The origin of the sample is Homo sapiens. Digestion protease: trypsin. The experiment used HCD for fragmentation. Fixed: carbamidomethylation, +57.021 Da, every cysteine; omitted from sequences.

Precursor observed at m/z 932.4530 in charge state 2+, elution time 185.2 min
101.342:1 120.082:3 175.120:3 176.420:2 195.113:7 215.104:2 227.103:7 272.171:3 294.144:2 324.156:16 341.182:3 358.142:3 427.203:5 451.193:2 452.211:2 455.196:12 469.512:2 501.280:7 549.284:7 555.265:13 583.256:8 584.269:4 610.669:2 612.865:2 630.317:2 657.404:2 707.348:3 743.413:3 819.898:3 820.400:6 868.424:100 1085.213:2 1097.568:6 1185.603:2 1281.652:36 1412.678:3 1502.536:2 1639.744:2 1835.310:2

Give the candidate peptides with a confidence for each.
GAPPEMPSPQELEASAPR, very strong, 99%

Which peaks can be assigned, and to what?
y1	175.120
y2	272.171
y5	501.280
y6	630.317
y7	743.413
y10	1097.568
y10++	549.284
y12	1281.652
y13	1412.678
y15++	819.898
y16++	868.424
b5	452.211
b6	583.256
a6	555.265
internal PP	195.113
internal PE	227.103
internal PPE	324.156
internal PEM	358.142
internal PPEM	455.196
y15++ 13C	820.400

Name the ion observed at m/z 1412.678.
m/z 1412.678 is assigned as y13, that is, the last 13 residues (MPSPQELEASAPR), charge 1+.

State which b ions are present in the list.
b5 and b6.

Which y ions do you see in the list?
y1, y2, y5, y6, y7, y10, y12, y13, y15 and y16.